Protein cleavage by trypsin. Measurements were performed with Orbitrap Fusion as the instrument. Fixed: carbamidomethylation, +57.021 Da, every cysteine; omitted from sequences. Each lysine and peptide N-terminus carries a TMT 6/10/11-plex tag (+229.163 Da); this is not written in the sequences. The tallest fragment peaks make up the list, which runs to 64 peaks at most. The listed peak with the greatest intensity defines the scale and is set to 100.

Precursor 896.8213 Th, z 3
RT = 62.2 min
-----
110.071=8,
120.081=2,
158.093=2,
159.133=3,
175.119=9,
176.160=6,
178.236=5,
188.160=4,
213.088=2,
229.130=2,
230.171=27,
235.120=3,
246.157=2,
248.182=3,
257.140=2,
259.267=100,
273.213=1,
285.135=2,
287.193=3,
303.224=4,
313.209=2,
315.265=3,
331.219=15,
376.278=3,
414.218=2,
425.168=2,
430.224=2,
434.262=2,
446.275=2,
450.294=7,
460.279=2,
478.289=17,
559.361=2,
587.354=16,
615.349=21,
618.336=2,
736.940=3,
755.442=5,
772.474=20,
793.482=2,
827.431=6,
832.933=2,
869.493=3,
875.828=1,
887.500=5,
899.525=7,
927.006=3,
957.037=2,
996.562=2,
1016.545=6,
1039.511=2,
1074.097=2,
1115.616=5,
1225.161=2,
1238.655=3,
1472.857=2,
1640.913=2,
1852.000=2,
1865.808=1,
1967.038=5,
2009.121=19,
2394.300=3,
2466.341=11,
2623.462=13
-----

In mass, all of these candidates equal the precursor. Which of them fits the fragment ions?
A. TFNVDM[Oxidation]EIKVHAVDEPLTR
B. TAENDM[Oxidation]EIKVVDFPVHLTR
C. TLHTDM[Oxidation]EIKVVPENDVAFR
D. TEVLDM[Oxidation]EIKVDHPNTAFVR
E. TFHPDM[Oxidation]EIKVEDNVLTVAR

E
A count of matched b and y ions gives 4 for A, 4 for B, 2 for C, 2 for D and 15 for E.

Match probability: 99%
Interpreted peaks: 110.071: imm H, 120.081: imm F, 158.093: y1-NH3, 175.119: y1, 229.130: y2-NH3, 230.171: intact tag, 246.157: y2, 303.224: a1, 331.219: b1, 414.218: b5(2+), 446.275: y4, 450.294: a2, 460.279: b2-H2O, 478.289: b2, 559.361: y5, 587.354: a3, 615.349: b3, 736.940: y11(2+), 755.442: y7-NH3, 772.474: y7, 793.482: y12(2+), 827.431: b5, 869.493: y8-H2O, 887.500: y8, 1016.545: y9, 1039.511: b7-CH4SO, 1115.616: y10, 1967.038: b13-CH4SO